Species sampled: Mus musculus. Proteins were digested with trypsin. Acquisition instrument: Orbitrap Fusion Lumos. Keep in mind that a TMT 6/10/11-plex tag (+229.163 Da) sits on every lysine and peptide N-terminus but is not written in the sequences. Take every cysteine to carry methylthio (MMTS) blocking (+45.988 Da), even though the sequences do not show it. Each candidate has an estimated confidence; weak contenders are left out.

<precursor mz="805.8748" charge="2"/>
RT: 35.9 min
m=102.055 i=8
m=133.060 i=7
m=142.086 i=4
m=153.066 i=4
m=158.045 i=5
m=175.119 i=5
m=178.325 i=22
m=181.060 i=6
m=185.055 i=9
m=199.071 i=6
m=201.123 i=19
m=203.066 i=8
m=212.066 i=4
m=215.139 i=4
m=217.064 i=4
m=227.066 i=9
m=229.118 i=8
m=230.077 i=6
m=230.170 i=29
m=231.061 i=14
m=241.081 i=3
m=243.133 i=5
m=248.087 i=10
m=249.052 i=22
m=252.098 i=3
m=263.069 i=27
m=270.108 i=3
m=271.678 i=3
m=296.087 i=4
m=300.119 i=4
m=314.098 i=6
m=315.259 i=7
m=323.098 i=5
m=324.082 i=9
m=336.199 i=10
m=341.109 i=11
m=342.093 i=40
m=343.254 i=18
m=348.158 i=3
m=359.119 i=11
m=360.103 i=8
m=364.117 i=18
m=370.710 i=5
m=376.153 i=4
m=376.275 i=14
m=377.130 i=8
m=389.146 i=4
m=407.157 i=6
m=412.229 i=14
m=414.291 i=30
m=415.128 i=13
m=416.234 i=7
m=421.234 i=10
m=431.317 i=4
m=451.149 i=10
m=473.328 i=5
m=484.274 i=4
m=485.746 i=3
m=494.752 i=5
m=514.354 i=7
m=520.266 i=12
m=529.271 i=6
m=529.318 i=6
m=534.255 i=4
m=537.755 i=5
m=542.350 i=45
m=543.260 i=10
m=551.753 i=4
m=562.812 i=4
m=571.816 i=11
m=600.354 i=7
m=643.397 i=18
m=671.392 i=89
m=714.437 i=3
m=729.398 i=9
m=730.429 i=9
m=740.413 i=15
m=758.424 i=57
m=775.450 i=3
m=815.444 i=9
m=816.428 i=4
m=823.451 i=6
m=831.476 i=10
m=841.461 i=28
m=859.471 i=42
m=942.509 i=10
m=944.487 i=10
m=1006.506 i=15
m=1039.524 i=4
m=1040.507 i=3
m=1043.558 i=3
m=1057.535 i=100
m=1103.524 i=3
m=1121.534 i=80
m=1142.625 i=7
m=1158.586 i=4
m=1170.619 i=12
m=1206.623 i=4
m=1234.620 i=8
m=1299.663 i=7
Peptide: LAQESTM(ox)DIEND
Confidence: 99%
Other contenders: none in contention
Theoretical neutral mass: 1609.7344 Da
Share of listed intensity explained: 64%
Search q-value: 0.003
Precursor neutral mass: 1609.735 Da
Fragment assignments: 102.055 imm. E | 201.123 internal DI-CO | 215.139 internal IE-CO | 229.118 internal DI | 230.077 y2-H2O | 230.170 tag ion | 231.061 y2-NH3 | 243.133 internal IE | 248.087 y2 | 263.069 internal M(ox)D | 315.259 a1 | 343.254 b1 | 359.119 y3-H2O | 360.103 y3-NH3 | 364.117 internal TM(ox)D | 376.153 internal M(ox)DI | 377.130 y3 | 414.291 b2 | 451.149 internal STM(ox)D | 514.354 a3 | 542.350 b3 | 643.397 a4 | 671.392 b4 | 730.429 a5 | 740.413 b5-H2O | 758.424 b5 | 831.476 a6 | 841.461 b6-H2O | 859.471 b6 | 942.509 b7-CH4SO | 1006.506 b7 | 1057.535 b8-CH4SO | 1103.524 b8-H2O | 1121.534 b8 | 1170.619 b9-CH4SO | 1206.623 a9 | 1234.620 b9 | 1299.663 b10-CH4SO